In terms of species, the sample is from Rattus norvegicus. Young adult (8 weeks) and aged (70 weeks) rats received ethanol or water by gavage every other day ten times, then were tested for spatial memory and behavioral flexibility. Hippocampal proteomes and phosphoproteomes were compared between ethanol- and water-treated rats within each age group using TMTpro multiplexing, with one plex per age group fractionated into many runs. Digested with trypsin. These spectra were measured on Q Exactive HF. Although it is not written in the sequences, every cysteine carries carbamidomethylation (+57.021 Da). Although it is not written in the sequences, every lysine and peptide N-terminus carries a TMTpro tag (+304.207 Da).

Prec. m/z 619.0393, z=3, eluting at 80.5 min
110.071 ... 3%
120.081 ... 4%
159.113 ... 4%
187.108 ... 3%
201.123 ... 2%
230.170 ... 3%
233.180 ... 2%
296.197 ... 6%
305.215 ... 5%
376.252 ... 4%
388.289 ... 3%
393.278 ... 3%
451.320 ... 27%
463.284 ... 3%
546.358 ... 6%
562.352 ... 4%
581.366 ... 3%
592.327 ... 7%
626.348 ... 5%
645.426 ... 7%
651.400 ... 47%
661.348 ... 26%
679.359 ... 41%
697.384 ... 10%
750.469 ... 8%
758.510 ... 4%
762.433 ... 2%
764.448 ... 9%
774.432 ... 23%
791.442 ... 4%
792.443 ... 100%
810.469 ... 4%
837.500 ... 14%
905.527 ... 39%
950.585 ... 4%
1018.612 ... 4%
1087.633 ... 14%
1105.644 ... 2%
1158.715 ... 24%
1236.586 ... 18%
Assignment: ASESLILSVAEK
ID confidence: high
Lower-ranked matches: none
Modified residues: only the fixed ones
Calculated mass: 1854.0959 Da
Precursor error: +0.1 ppm
Explained intensity: 78%
Bond coverage: 10 of 11
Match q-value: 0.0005
Organism: Rattus norvegicus
Ion assignments: 159.113 -> int(SV-CO), 187.108 -> int(SV), 201.123 -> int(SL), 305.215 -> tag ion, 376.252 -> b1, 451.320 -> y1, 463.284 -> b2, 562.352 -> y2-H2O, 592.327 -> b3, 651.400 -> y3, 661.348 -> b4-H2O, 679.359 -> b4, 750.469 -> y4, 764.448 -> a5, 774.432 -> b5-H2O, 792.443 -> b5, 837.500 -> y5, 905.527 -> b6, 950.585 -> y6, 1018.612 -> b7, 1087.633 -> b8-H2O, 1105.644 -> b8